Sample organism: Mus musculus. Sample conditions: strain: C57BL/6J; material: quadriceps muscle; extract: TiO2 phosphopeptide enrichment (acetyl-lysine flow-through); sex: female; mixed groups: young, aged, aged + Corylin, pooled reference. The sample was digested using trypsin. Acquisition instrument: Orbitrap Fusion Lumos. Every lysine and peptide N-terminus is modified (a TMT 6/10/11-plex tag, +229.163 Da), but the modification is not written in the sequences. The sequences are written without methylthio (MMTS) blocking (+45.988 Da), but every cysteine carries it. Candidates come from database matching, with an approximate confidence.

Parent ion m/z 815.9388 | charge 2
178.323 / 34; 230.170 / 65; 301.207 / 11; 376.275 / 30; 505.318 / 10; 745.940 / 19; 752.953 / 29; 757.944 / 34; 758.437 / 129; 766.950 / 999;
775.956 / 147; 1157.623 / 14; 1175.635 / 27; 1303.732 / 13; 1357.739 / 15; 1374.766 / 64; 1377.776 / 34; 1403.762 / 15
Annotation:
  376.275 y1 +K
  505.318 y2 +E
  301.207 b1 +A
  1157.623 b8-H3PO4
  766.950 parent-H3PO4++
  230.170 intact tag
Likeliest peptide: AFS(ph)RQNIEK
Probability correct: 90%
Alternative assignments: none in contention
Mods: phosphorylation on S3; Molecular formula: C63[13C]8H118N17[15N]2O22P; Calculated mass: 1629.8646 Da; Precursor error: -0.9 ppm; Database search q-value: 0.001; Residues whose order the peaks leave open: F2-I7